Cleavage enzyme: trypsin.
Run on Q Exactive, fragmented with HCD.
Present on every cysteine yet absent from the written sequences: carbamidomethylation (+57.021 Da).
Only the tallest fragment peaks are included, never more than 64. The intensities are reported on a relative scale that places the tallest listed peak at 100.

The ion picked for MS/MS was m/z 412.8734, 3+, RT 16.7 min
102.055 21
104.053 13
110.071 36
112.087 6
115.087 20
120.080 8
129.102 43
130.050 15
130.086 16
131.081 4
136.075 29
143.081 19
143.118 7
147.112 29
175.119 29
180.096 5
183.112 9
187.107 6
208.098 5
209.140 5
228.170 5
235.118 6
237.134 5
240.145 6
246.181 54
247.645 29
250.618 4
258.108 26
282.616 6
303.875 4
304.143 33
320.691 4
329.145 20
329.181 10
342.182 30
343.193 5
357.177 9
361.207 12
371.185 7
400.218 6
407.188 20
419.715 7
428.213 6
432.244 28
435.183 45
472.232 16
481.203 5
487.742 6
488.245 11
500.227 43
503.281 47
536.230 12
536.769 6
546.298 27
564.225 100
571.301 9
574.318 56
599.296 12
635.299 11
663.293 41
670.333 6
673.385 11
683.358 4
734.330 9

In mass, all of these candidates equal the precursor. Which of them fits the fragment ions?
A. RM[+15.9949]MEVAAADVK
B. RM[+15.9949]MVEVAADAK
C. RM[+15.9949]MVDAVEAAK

It's A: RM[+15.9949]MEVAAADVK. b and y ion matches: 13 for A, 5 for B and 3 for C.

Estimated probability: 95%
Next best: RMM[+15.9949]EVAAADVK (prob. 5%)
Peak identities (first sequence): 147.112 [y1], 246.181 [y2], 361.207 [y3], 432.244 [y4], 503.281 [y5], 574.318 [y6], 673.385 [y7], 304.143 [b2], 435.183 [b3], 564.225 [b4], 282.616 [b4^2], 663.293 [b5], 734.330 [b6], 129.102 [y1-H2O], 130.086 [y1-NH3], 228.170 [y2-H2O], 343.193 [y3-H2O], 240.145 [b2-CH4SO], 371.185 [b3-CH4SO], 500.227 [b4-CH4SO], 599.296 [b5-CH4SO], 670.333 [b6-CH4SO], 407.188 [a3], 536.230 [a4], 635.299 [a5], 115.087 [int. AA-CO], 143.081 [int. AA], 258.108 [int. AAD], 329.145 [int. AAAD], 357.177 [int. AADV], 102.055 [imm. E], 104.053 [imm. M], 112.087 [imm. R-NH3]